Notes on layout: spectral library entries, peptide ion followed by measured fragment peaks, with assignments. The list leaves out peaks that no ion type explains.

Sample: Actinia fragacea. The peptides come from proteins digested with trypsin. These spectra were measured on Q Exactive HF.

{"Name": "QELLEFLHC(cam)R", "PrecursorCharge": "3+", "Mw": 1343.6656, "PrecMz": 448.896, "mz": [120.080, 472.206, 732.356, 215.138, 101.071, 243.133, 236.607, 110.071, 422.197, 861.397, 487.745, 335.148, 175.118, 102.055, 353.180, 585.284, 431.201, 466.262, 595.304, 366.682, 742.369, 240.096, 442.888, 230.112, 241.081, 293.148], "relInt": [1000, 873, 676, 587, 502, 494, 488, 474, 457, 444, 411, 405, 334, 320, 291, 281, 269, 250, 249, 227, 179, 161, 132, 129, 117, 111], "ion": ["imm(F)", "y3", "y5", "internal EL-CO", "a1", "internal EL", "y3^2+", "imm(H)", "y6-H2O^2+", "y6", "y7^2+", "y2", "y1", "imm(E)", "b3-H2O", "y4", "y6^2+", "b4-H2O", "b5-H2O", "y5^2+", "b6-H2O", "b2-H2O", "parent-H2O^3+", "a2", "b2-NH3", "y4^2+"]}
Confidence: 99%

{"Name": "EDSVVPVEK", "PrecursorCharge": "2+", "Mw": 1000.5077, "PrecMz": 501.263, "mz": [472.273, 571.341, 129.102, 276.154, 258.143, 102.055, 147.112, 326.169, 413.164, 227.065, 757.440, 130.086, 217.081, 314.096, 245.076, 375.220, 670.410], "relInt": [1000, 436, 286, 273, 225, 204, 203, 179, 157, 148, 120, 115, 110, 101, 97, 64, 55], "ion": ["y4", "y5", "y1-H2O", "y2", "y2-H2O", "a1", "y1", "internal PVE", "b4-H2O", "b2-H2O", "y7", "y1-NH3", "a2", "b3-H2O", "b2", "y3", "y6"]}
Confidence: 99%

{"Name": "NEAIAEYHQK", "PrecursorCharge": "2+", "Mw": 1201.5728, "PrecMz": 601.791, "mz": [244.091, 110.071, 315.128, 775.367, 129.102, 216.097, 959.485, 888.451, 136.075, 266.123, 412.229, 147.112, 258.144, 226.081, 536.253, 704.329, 102.055, 275.169, 301.129, 575.292, 257.159, 130.086, 501.206, 298.102], "relInt": [1000, 898, 680, 586, 542, 439, 424, 371, 323, 314, 211, 201, 199, 194, 146, 146, 146, 139, 138, 135, 121, 119, 105, 103], "ion": ["b2", "imm(H)", "b3", "y6", "y1-H2O", "a2", "y8", "y7", "imm(Y)", "internal HQ", "y3", "y1", "y2-NH3", "b2-H2O", "y9-NH3^2+", "y5", "imm(E)", "y2", "internal YH", "y4", "y2-H2O", "y1-NH3", "internal AEYH", "b3-NH3"]}
Confidence: 99%

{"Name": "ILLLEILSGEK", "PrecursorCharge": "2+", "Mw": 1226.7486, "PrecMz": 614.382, "mz": [227.174, 199.180, 1001.583, 888.499, 775.415, 420.207, 646.373, 533.290, 340.258, 356.216, 469.300, 243.133, 1114.668, 333.176, 147.112, 129.102, 215.139, 201.123, 582.383, 187.070, 757.404, 102.055, 130.086, 258.143, 159.076, 276.154, 983.569], "relInt": [1000, 985, 850, 615, 467, 281, 250, 237, 198, 181, 161, 114, 106, 103, 94, 80, 78, 72, 64, 63, 56, 48, 42, 40, 35, 33, 32], "ion": ["b2", "a2", "y9", "y8", "y7", "y4", "y6", "y5", "b3", "internal LLE", "internal LLLE", "internal LE", "y10", "y3", "y1", "y1-H2O", "internal LE-CO", "internal LS", "b5", "internal GE", "y7-H2O", "imm(E)", "y1-NH3", "y2-H2O", "internal GE-CO", "y2", "y9-H2O"]}
Confidence: 99%

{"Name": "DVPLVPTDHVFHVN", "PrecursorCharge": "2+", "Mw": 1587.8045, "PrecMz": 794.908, "mz": [1065.505, 310.210, 312.153, 425.236, 533.255, 187.107, 1164.576, 687.854, 120.080, 550.259, 1048.476, 516.252, 582.789, 1047.490, 752.374, 215.101, 110.071, 1374.705, 369.185, 397.242, 524.305], "relInt": [1000, 407, 346, 305, 201, 196, 168, 153, 147, 142, 132, 126, 121, 114, 93, 89, 82, 81, 77, 61, 53], "ion": ["y9", "internal VPL", "b3", "b4", "y9^2+", "a2", "y10", "y12^2+", "imm(F)", "internal PTDHV", "y9-NH3", "y4", "y10^2+", "y9-H2O", "y6", "b2", "imm(H)", "y12", "y3", "a4", "b5"]}
Confidence: 99%

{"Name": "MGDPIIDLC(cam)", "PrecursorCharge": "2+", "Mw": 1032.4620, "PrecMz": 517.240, "mz": [179.048, 292.131, 133.042, 514.231, 439.253, 304.096, 104.053, 627.314, 401.146, 342.200, 486.236, 742.335, 324.225, 326.169, 407.157, 270.108], "relInt": [1000, 173, 172, 126, 118, 107, 96, 70, 68, 66, 53, 47, 44, 43, 38, 37], "ion": ["y1", "y2", "imm(C(cam))", "b5", "internal DPII", "b3", "imm(M)", "b6", "b4", "internal IID", "a5", "b7", "internal PII", "internal DPI", "y3", "internal GDP"]}
Confidence: 99%